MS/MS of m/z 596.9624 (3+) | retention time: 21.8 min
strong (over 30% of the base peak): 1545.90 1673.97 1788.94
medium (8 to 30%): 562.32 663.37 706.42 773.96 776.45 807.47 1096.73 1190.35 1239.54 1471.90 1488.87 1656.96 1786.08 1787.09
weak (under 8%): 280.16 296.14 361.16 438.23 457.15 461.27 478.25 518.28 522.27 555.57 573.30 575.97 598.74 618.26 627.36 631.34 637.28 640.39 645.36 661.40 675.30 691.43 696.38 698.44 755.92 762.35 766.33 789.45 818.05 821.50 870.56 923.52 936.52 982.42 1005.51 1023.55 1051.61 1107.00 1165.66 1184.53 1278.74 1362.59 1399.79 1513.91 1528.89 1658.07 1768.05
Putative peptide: M[Oxidation]REWFSETFQK[Carbamidomethyl]VK [very low, 30%]; MREW[Oxidation]FSETFQK[Carbamidomethyl]VK [very low, 5%]; other [moderate, 65%]
The doubt is over which residue is modified.
Fragment annotation, taking the likeliest candidate:
y5: 706.42
y6: 807.47
y7: 936.52
y8: 1023.55
b5: 766.33
b7: 982.42
y6-18: 789.45

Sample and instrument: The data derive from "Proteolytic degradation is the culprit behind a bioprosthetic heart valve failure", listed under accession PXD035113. Source species: Homo sapiens. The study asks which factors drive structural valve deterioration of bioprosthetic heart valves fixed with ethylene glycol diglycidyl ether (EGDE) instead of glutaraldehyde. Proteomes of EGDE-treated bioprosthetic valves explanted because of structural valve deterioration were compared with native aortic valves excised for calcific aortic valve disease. The proteins had been digested by trypsin. Which instrument? maXis.